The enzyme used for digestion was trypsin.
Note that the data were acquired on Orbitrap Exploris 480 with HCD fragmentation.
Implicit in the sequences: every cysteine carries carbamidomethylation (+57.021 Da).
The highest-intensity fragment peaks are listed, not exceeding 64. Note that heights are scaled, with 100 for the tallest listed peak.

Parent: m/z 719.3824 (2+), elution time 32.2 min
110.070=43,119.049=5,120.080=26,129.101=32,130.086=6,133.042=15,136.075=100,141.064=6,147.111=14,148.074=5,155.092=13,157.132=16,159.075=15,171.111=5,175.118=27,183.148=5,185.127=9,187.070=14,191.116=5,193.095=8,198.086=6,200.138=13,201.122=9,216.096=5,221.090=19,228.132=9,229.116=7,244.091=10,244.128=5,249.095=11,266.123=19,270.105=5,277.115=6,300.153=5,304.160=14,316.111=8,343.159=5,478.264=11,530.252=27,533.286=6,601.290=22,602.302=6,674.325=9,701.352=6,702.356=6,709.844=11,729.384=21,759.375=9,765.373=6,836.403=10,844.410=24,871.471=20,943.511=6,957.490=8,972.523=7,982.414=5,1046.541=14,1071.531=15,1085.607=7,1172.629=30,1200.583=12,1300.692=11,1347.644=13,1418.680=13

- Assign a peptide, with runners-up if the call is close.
  HQSLTPATQWLR [firm]

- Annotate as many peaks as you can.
  110.070 (imm(H)) | 175.118 (y1) | 249.095 (b2-NH3) | 266.123 (b2) | 871.471 (y7) | 972.523 (y8) | 1085.607 (y9) | 1172.629 (y10) | 1300.692 (y11)

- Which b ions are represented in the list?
  b2.

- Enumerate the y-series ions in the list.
  y1, y7, y8, y9, y10 and y11.

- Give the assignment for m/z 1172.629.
  m/z 1172.629 represents y10, namely the last 10 residues (SLTPATQWLR), charge 1+.

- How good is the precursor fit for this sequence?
  The deviation from the calculated m/z of 719.3835 is -1.5 ppm.